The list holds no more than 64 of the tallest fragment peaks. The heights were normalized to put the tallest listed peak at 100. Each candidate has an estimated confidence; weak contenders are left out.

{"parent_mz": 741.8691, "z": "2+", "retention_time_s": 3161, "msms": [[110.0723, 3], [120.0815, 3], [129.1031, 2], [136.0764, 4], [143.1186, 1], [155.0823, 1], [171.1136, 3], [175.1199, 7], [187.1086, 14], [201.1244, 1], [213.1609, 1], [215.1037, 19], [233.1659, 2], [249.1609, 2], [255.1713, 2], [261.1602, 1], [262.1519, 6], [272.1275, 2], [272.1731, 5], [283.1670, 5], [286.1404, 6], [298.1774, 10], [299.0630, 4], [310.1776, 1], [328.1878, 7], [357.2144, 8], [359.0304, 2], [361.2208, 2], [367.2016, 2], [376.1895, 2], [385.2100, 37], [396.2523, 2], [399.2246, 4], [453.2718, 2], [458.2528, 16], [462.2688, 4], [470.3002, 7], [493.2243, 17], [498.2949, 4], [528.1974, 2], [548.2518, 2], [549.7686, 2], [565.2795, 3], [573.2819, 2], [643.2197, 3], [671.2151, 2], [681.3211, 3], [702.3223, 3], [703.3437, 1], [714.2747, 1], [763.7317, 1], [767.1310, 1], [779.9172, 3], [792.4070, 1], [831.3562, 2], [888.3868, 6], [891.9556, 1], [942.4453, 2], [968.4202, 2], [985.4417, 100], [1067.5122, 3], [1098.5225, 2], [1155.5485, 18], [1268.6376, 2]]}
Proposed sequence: DVIGLPGEEDWPR [confident]
Formula: C66H99N17O22
Mass error: +5.8 ppm
Matched intensity: 74%
Protein match: Cyclin-dependent kinase 6 (CDK6, Q00534)
Residues: 233-245
Precursor neutral mass: 1481.724 Da
Peak labels: 143.1186 internal IG-CO, 155.0823 internal PG, 171.1136 internal IG, 175.1199 y1+, 187.1086 a2+, 213.1609 internal VI, 215.1037 b2+, 272.1731 y2+, 310.1776 b3-H2O+, 328.1878 b3+, 357.2144 a4+, 367.2016 b4-H2O+, 385.2100 b4+, 458.2528 y3+, 470.3002 a5+, 493.2243 y8++, 498.2949 b5+, 528.1974 internal PGEED, 549.7686 y9++, 573.2819 y4+, 702.3223 y5+, 714.2747 internal PGEEDW, 888.3868 y7+, 968.4202 y8-NH3+, 985.4417 y8+, 1098.5225 y9+, 1155.5485 y10+, 1268.6376 y11+

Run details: The sample is from Homo sapiens. Fragmented using HCD.